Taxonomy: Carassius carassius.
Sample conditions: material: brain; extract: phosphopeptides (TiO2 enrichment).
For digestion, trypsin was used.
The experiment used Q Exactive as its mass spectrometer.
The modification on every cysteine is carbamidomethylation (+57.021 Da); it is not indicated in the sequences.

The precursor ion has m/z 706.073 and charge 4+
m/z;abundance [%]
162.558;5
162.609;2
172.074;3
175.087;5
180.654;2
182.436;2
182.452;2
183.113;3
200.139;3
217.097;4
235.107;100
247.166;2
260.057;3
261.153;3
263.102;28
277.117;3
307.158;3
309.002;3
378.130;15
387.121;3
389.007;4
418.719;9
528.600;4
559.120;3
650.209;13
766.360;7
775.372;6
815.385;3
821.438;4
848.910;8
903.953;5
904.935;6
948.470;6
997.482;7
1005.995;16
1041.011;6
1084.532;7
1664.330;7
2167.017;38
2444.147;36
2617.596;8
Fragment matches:
m/z 261.153: y2 +NK
m/z 821.438: y6
m/z 775.372: y12^2+
m/z 848.910: y13^2+ +F
m/z 948.470: y15^2+ +AQ
m/z 1041.011: y17^2+ +AN
m/z 1084.532: y18^2+ +S
m/z 766.360: y19^3+ +E
m/z 2444.147: y20 +F
m/z 815.385: y20^3+
m/z 263.102: b2 +DF
m/z 378.130: b3 +D
m/z 903.953: y14-H2O^2+
m/z 235.107: a2
m/z 277.117: int(FE)
Candidate: DFDFESANAQFNKEEIDREFQNK - 90%
Mods: none
Molecular formula: C123H177N33O44
Calculated mass: 2820.2627 Da
Matched intensity: 60%
Backbone bonds with an ion: 10 of 22
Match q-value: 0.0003
Precursor neutral mass: 2820.263 Da
Stretches of unproven order: D1-F2, A7-N8, A9-Q10, N12-D17, R18-Q21, N22-K23